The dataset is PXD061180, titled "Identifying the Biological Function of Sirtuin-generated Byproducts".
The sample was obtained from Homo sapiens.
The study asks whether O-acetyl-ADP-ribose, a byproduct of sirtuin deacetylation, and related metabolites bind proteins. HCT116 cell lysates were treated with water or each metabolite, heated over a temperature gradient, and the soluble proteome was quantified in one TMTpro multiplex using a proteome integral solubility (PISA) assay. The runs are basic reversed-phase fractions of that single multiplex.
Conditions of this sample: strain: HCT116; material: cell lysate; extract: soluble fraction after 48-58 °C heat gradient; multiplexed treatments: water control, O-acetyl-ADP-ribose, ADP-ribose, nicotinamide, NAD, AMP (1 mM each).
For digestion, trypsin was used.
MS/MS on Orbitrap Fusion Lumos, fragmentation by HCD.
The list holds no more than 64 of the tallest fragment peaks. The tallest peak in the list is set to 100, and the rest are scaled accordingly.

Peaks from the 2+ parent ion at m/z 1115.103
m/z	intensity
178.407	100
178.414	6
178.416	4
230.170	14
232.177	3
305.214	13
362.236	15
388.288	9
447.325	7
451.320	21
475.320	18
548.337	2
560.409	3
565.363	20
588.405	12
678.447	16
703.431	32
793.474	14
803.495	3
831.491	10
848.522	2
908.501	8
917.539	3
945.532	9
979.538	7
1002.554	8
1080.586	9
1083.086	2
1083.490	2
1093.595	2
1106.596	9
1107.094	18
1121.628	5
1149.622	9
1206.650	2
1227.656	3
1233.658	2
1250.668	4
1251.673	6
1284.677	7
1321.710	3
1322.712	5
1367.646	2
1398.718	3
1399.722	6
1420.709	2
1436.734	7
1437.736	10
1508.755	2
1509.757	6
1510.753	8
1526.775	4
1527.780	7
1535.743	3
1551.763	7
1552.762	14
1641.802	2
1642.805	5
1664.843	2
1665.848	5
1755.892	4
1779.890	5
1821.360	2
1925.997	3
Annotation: cleaved tag = 305.214, b(1) = 362.236, a(2) = 447.325, y(1) = 451.320, b(2) = 475.320, y(2)-NH3 = 548.337, a(3) = 560.409, y(2) = 565.363, b(3) = 588.405, y(3) = 678.447, b(4) = 703.431, y(4) = 793.474, a(5) = 803.495, b(5) = 831.491, y(5) = 908.501, a(6) = 917.539, b(6) = 945.532, y(6) = 979.538, b(7) = 1002.554, y(7) = 1080.586, precursor-NH3^2 = 1106.596, precursor-NH3^2 M+1 = 1107.094, a(8) = 1121.628, b(8) = 1149.622, y(8) = 1227.656, b(9) = 1250.668, y(9) = 1284.677, b(10) = 1321.710, b(10) M+1 = 1322.712, y(10) = 1398.718, b(11) = 1436.734, b(11) M+1 = 1437.736, y(11)-H2O = 1508.755, y(11)-NH3 = 1509.757, y(11)-NH3 M+1 = 1510.753, y(11) = 1526.775, y(11) M+1 = 1527.780, b(12) = 1551.763, y(12) = 1641.802, b(13) = 1664.843
Likeliest peptide: [TMTpro]-GLLDQNGFTADDINK[TMTpro]
How sure: 99%
PTMs: a TMTpro tag on the N-terminus and a TMTpro tag on K15; Calculated monoisotopic mass: 2228.1934 Da; Backbone bonds with an ion: 14 of 14; Protein match: Heat shock 70 kDa protein 14 (HSPA14, Q0VDF9); Neutral mass: 2228.191 Da; Residues whose order the peaks leave open: none